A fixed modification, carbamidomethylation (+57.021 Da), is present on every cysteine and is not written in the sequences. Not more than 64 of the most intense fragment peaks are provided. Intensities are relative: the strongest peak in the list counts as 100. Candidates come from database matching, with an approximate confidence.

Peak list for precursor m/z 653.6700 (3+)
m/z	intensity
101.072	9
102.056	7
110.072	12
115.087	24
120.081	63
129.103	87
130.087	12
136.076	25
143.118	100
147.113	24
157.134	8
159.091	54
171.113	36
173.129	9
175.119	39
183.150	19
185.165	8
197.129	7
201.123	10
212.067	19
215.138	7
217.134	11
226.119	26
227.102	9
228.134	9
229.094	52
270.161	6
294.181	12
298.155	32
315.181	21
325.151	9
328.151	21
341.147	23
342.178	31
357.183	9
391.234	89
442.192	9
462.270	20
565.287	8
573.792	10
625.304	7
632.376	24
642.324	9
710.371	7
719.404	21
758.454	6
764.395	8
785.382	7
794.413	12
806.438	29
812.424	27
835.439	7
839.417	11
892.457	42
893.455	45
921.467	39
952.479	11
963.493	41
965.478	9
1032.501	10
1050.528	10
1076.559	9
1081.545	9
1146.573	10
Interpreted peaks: [(101.072, "Imm-Q"), (102.056, "Imm-E"), (120.081, "Imm-F"), (129.103, "y1-H2O"), (130.087, "y1-NH3"), (143.118, "a2"), (147.113, "y1"), (159.091, "Imm-W"), (171.113, "b2"), (226.119, "int. PQ"), (227.102, "int. PE"), (294.181, "y2"), (315.181, "int. WK"), (328.151, "int. PET"), (341.147, "int. PQD"), (391.234, "y3"), (442.192, "int. TPQD"), (462.270, "y4"), (565.287, "y11-NH3++"), (573.792, "y11++"), (632.376, "y6"), (719.404, "y7"), (794.413, "b7-H2O"), (806.438, "y8"), (812.424, "b7"), (892.457, "b8-NH3"), (893.455, "b8-NH3 13C"), (921.467, "y9"), (1032.501, "y10-NH3"), (1146.573, "y11")]
Candidates: {"GIWKPETPQDSSGLAPFK selected as M+1": "90%"}
Formula: C90H136N22O27 | Matched intensity: 64% | Cleavages seen: 10 of 17 | Stretches of unproven order: G1-I2, W3-T7, P8-Q9, G13-L14

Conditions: Organism: Homo sapiens. Experimental condition: material: peripheral blood mononuclear cells; treatment: inflammatory stimulation plus dexamethasone; extract: cytoplasmic proteins. The sample was digested using trypsin. Peptides were fragmented with HCD.